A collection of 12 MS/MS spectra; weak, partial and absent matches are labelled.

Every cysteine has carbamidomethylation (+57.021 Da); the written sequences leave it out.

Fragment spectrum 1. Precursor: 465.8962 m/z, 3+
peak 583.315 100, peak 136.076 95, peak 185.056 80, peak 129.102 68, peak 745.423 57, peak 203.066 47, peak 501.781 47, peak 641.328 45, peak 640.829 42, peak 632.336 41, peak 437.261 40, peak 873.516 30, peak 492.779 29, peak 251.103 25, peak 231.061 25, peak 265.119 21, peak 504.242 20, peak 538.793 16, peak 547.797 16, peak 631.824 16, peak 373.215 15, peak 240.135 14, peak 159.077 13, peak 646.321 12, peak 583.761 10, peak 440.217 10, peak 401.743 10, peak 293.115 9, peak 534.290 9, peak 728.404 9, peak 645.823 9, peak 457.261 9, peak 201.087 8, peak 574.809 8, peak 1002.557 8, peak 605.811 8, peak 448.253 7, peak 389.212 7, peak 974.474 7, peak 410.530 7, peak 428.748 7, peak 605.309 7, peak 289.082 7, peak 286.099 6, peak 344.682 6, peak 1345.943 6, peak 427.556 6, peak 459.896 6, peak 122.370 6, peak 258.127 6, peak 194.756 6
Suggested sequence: DDYEKLKREEA
Est. probability: 0.99
Competing matches: none
Molecular formula: C59H94N16O23 | Neutral mass: 1394.667 Da
Ions assigned:
imm. Y: 136.076
y2-H2O: 201.087
a2: 203.066
b2: 231.061
int(YE-CO): 265.119
int(YE): 293.115
y6²⁺: 373.215
y9³⁺: 389.212
y10³⁺: 427.556
y7-NH3²⁺: 428.748
y7²⁺: 437.261
precursor-H2O³⁺: 459.896
y8-H2O²⁺: 492.779
y8²⁺: 501.781
y4: 504.242
int(YEKL): 534.290
y9²⁺: 583.315
y10-H2O²⁺: 631.824
y5: 632.336
y10²⁺: 640.829
y10²⁺+i: 641.328
y6: 745.423
y7: 873.516
y8: 1002.557

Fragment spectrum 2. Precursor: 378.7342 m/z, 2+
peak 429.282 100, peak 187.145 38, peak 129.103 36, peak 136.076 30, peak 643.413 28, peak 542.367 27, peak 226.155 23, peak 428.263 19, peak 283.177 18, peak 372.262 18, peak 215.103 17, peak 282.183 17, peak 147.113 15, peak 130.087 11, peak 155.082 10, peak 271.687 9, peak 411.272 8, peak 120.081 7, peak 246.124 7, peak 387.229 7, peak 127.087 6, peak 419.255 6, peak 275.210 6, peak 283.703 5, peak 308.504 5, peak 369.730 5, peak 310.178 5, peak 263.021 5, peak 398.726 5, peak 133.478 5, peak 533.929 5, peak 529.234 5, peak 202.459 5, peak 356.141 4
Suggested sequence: [Acetyl]-ATIGPKK
Est. probability: 0.99
Competing matches: none
Molecular formula: C34H61N9O10 | Neutral mass: 755.454 Da
Ions assigned:
int(GP-CO): 127.087
y1-H2O: 129.103
y1-NH3: 130.087
y1: 147.113
int(GP): 155.082
b2: 215.103
int(PK): 226.155
y5²⁺: 271.687
y2: 275.210
int(GPK): 283.177
b3-H2O: 310.178
precursor-H2O²⁺: 369.730
y3: 372.262
y4-H2O: 411.272
y4: 429.282
y5: 542.367
y6: 643.413

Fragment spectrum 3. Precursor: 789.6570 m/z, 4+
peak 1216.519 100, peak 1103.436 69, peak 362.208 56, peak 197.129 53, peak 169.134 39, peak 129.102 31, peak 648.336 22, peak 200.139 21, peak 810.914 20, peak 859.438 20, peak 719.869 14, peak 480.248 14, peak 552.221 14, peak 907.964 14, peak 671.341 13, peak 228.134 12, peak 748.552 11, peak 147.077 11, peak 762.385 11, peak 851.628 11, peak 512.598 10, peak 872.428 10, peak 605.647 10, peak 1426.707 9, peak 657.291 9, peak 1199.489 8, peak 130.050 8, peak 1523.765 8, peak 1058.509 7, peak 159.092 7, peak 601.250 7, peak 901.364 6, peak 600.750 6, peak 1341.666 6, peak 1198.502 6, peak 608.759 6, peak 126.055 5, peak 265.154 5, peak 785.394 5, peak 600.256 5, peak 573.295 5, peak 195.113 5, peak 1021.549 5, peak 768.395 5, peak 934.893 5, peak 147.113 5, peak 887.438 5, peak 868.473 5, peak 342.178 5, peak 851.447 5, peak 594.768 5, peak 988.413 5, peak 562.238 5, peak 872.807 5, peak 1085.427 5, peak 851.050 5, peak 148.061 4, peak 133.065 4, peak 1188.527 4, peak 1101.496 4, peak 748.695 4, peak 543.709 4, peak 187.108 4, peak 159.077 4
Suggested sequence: unknown
Neutral mass: 3154.599 Da

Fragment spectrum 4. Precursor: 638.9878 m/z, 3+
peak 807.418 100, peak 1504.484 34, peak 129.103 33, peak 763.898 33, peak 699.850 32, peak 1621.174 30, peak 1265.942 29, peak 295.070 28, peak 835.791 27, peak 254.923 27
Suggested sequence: DSVSKESRISSVYSRQS
Est. probability: 0.60
Competing matches: anything else (0.40)
Neutral mass: 1913.942 Da
Ions assigned:
y12²⁺: 699.850
y13²⁺: 763.898
y14²⁺: 807.418

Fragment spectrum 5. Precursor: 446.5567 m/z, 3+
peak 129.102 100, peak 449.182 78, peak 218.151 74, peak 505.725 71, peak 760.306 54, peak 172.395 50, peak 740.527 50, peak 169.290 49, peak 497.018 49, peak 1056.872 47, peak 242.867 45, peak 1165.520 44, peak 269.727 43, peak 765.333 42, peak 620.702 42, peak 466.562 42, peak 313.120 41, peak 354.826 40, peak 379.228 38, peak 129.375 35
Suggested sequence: DHDSAPHHLVLP
Est. probability: 0.60
Competing matches: anything else (0.40)
Neutral mass: 1336.648 Da
Ions assigned:
b8²⁺: 449.182
b9²⁺: 505.725
b7: 760.306

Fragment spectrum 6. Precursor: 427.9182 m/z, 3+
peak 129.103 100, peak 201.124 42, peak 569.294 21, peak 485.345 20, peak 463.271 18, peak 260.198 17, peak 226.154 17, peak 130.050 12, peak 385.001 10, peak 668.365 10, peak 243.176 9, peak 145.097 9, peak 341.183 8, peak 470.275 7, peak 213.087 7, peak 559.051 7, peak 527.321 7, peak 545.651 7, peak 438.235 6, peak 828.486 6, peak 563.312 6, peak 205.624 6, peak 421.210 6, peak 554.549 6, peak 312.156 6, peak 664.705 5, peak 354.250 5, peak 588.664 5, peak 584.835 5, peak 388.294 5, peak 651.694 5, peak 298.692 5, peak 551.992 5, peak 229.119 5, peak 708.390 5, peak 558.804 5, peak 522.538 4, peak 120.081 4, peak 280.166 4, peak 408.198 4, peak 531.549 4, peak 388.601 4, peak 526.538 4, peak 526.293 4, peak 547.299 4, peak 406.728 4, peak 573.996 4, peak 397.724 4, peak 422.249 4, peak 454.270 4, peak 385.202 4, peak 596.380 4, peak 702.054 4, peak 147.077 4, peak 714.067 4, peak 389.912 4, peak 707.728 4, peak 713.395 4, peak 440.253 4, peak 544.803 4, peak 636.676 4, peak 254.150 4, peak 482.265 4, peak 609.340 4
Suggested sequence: DIKPDVEPKKL
Est. probability: 0.99
Competing matches: none
Molecular formula: C58H100N14O18 | Neutral mass: 1280.733 Da
Ions assigned:
a2: 201.124
b2: 229.119
y4²⁺: 243.176
y2: 260.198
y5-H2O²⁺: 298.692
int(PDV): 312.156
int(KPD): 341.183
int(PKK): 354.250
y3: 388.294
precursor-NH3³⁺: 422.249
int(KPDV): 440.253
b4: 454.270
y8²⁺: 463.271
y4: 485.345
y9²⁺: 527.321
b5: 569.294
y5-H2O: 596.380
b6: 668.365
y7: 828.486

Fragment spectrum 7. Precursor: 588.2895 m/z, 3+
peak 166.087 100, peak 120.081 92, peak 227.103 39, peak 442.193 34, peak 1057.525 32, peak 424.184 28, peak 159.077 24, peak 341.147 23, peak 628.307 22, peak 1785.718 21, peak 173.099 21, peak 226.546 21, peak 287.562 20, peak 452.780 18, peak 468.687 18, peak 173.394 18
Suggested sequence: DAAKNQLTTNPENTVF
Est. probability: 0.60
Competing matches: anything else (0.40)
Neutral mass: 1761.847 Da
Ions assigned:
imm. F: 120.081
a2: 159.077
y1: 166.087
int(PE): 227.103
int(NPE): 341.147
int(TNPE): 442.193
b6: 628.307
b10: 1057.525

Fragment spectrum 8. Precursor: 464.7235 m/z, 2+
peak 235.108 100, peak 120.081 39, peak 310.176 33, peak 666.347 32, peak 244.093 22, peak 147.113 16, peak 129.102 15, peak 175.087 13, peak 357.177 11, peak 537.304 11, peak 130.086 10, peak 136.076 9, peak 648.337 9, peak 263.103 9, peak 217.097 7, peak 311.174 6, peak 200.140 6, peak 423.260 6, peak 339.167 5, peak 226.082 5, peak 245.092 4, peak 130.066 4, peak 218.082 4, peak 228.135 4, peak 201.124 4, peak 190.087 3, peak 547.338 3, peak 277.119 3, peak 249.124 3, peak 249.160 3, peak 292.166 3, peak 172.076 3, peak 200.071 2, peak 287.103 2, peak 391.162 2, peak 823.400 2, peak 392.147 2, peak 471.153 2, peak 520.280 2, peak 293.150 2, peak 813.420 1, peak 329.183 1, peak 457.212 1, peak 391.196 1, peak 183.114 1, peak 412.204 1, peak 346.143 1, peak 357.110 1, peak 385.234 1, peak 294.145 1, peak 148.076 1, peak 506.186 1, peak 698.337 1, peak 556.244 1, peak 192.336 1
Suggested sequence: DFENIYK
Est. probability: 0.99
Competing matches: none
Molecular formula: C43H61N9O14 | Neutral mass: 927.432 Da
Ions assigned:
imm. F: 120.081
y1-H2O: 129.102
y1-NH3: 130.086
imm. Y: 136.076
y1: 147.113
int(NI-CO): 200.140
int(EN-H2O): 226.082
int(NI): 228.135
a2: 235.108
int(EN): 244.093
b2-H2O: 245.092
int(FE-CO): 249.124
b2: 263.103
int(FE): 277.119
y2-H2O: 292.166
y2-NH3: 293.150
y2: 310.176
int(ENI-H2O): 339.167
int(ENI): 357.177
int(FEN): 391.162
int(NIY): 391.196
b3: 392.147
y3: 423.260
b4: 506.186
y4-NH3: 520.280
y4: 537.304
y5-H2O: 648.337
y5: 666.347
y6: 813.420

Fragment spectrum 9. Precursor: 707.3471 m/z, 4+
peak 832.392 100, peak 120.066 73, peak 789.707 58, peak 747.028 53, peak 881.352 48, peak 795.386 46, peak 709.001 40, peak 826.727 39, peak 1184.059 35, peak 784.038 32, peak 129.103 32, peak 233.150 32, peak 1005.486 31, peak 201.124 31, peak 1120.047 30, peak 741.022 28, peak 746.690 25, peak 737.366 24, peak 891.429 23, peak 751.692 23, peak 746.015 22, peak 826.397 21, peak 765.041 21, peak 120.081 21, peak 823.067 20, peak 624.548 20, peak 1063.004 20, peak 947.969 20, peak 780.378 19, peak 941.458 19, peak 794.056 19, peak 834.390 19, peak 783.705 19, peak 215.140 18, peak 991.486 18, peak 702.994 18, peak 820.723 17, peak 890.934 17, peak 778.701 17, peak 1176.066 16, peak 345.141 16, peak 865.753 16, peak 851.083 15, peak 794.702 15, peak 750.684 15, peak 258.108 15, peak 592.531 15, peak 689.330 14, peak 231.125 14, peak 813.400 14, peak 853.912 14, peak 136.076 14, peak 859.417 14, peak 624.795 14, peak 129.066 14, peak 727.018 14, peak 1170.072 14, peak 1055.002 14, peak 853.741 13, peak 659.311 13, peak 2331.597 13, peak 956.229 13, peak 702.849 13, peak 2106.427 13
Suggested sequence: DGHDRQGDWNTRTKITQDLEQVIT
Est. probability: 0.90
Competing matches: none
Molecular formula: C118H188N38O43 | Neutral mass: 2825.359 Da
Ions assigned:
y1: 120.066
y2-H2O: 215.140
y2: 233.150
int(TQD): 345.141
precursor-H2O⁴⁺: 702.849
b18³⁺: 709.001
b19³⁺: 746.690
b19³⁺+i: 747.028
b20³⁺: 789.707
b21³⁺: 832.392
b14²⁺: 834.390
b8: 881.352
b15²⁺: 890.934
b15²⁺+i: 891.429
b16²⁺: 941.458
b17²⁺: 1005.486
b18²⁺: 1063.004
b20²⁺: 1184.059

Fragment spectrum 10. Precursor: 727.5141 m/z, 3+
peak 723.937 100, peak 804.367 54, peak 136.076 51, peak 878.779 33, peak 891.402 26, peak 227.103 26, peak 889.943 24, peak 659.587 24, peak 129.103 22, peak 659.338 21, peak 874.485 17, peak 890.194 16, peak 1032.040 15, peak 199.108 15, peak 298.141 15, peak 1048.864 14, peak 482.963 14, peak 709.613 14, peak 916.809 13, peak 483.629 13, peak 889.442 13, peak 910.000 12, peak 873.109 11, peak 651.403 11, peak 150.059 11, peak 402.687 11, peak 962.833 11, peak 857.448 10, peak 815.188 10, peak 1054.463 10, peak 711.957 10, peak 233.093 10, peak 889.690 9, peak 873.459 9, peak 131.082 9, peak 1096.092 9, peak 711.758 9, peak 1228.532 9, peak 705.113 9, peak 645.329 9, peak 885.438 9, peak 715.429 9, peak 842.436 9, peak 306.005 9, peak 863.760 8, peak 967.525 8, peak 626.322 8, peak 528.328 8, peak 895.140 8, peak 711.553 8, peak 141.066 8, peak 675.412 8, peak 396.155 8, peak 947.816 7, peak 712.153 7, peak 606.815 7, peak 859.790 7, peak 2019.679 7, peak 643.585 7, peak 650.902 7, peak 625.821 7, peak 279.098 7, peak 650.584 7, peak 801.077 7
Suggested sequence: unknown
Neutral mass: 2179.520 Da

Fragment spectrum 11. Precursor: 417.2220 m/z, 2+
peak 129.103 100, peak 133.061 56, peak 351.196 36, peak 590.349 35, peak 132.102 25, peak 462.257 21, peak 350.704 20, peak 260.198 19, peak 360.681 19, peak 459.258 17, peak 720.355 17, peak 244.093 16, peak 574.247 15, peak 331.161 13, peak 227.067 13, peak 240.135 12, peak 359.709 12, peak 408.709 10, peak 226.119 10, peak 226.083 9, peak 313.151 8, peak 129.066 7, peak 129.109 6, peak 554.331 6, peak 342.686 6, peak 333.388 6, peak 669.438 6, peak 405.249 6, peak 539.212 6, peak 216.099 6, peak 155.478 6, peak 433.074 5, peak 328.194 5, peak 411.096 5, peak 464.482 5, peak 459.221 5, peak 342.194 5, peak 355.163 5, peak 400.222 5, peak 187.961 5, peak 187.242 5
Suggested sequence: DQKSDKL
Est. probability: 0.98
Competing matches: none
Molecular formula: C34H60N10O14 | Neutral mass: 832.429 Da
Ions assigned:
y1: 132.102
a2: 216.099
b2-H2O: 226.083
b2-NH3: 227.067
b2: 244.093
y2: 260.198
int(KSD-H2O): 313.151
int(KSD): 331.161
y6-H2O²⁺: 350.704
y6-NH3²⁺: 351.196
b3-NH3: 355.163
y6²⁺: 359.709
precursor-NH3²⁺: 408.709
b4: 459.221
int(KSDK): 459.258
y4: 462.257
b5: 574.247
y5: 590.349

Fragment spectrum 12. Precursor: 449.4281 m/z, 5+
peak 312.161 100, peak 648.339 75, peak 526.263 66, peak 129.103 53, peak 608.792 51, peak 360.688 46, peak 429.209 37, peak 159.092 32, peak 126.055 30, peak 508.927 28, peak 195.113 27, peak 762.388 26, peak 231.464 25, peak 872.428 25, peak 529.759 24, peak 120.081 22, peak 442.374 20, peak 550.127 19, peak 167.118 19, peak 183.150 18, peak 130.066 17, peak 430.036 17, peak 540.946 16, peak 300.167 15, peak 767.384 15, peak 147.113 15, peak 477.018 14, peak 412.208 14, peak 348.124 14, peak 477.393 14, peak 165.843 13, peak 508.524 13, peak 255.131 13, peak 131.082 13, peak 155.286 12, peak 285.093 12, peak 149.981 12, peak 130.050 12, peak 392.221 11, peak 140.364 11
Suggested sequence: no confident match
Neutral mass: 2242.104 Da

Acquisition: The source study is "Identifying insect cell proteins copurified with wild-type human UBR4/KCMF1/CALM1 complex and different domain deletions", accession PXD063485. The specimen is from Trichoplusia ni. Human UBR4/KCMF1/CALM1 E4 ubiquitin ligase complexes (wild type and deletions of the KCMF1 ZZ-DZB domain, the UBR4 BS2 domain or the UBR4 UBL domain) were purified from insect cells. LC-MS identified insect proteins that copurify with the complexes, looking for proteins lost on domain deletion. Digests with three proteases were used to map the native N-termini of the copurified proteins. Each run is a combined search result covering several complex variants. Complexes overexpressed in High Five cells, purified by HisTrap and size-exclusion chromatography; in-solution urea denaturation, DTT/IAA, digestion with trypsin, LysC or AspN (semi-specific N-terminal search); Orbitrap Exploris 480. Sample details: strain: High Five cells; material: purified recombinant human UBR4/KCMF1/CALM1 complex with copurified insect proteins; extract: HisTrap affinity and size-exclusion purification. Cleavage enzyme: Asp-N. Acquisition: HCD on Orbitrap Exploris 480.